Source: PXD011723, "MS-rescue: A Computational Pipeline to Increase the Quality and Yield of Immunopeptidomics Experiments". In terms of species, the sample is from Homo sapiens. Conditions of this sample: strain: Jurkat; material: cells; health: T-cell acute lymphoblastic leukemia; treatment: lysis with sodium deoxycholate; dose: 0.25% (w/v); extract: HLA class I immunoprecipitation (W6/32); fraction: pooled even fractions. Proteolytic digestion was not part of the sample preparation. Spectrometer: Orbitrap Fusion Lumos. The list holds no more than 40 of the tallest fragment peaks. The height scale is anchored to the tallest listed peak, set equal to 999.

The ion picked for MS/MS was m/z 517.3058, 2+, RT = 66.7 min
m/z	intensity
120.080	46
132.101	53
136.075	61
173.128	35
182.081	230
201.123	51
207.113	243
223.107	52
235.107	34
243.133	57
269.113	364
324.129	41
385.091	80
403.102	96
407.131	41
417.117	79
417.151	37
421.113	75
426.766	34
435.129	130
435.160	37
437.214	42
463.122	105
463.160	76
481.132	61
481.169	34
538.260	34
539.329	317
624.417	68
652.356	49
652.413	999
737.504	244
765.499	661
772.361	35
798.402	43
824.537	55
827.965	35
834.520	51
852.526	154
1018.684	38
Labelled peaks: 182.08 [y(1)], 269.11 [y(2)], 539.33 [b(5)], 652.41 [b(6)], 765.50 [b(7)], 852.53 [b(8)], 426.77 [b(8)++], 834.52 [b(8)-H2O], 624.42 [a(6)], 737.50 [a(7)], 824.54 [a(8)], 173.13 [int LS-CO], 201.12 [int LS], 136.08 [Y immonium]
Match: RTAPLLLSY (prob. 99%)
Formula: C48H80N12O13; Theoretical neutral mass: 1032.5968 Da; Explained intensity: 67%; Protein: Nuclear pore complex protein Nup160 (NUP160, Q12769); Location: 765-773; Organism: Homo sapiens; Order not fixed by the main ion series: R1-L5